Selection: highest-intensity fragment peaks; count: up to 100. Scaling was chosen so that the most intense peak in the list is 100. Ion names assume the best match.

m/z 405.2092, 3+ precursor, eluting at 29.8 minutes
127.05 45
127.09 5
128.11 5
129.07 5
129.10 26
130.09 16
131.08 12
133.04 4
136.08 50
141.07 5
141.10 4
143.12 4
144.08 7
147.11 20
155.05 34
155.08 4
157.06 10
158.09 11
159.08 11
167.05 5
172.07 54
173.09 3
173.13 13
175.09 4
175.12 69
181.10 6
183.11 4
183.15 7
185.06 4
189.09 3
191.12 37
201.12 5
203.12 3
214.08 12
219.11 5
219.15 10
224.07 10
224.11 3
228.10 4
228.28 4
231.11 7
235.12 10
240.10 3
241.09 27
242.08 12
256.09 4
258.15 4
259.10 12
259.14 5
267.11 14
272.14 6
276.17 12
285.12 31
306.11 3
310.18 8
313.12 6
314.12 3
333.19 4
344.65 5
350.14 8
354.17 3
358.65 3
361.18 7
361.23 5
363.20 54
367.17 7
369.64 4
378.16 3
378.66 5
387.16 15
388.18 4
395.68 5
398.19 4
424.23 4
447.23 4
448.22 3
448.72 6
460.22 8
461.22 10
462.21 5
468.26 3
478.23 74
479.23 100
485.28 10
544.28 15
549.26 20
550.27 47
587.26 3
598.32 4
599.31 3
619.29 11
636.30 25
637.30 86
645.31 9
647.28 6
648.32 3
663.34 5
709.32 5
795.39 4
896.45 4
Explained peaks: 147.11 (y1) | 310.18 (y2) | 447.23 (y3) | 544.28 (y4) | 795.39 (y6) | 896.45 (y7) | 448.72 (y7++) | 219.11 (b2) | 129.10 (y1-H2O) | 130.09 (y1-NH3) | 191.12 (a2) | 136.08 (immonium Y)
Likeliest peptide: AFVTNHPHYK
Est. probability: 0.90
Formula: C57H80N16O14
Monoisotopic mass: 1212.6040 Da
Mass error: +1.5 ppm
Matched intensity: 15%
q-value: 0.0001
Precursor neutral mass: 1212.606 Da
Order not shown by the fragments: A1-F2, N5-H6

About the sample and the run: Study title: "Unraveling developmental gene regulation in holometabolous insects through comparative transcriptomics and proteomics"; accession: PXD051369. Species sampled: Bombyx mori. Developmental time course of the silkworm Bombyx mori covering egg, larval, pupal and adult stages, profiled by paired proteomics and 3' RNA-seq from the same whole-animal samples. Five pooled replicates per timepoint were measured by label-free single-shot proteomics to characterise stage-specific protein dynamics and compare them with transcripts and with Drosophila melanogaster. Enzyme used for proteolysis: trypsin. Precursors were fragmented using HCD; instrument: Orbitrap Exploris 480.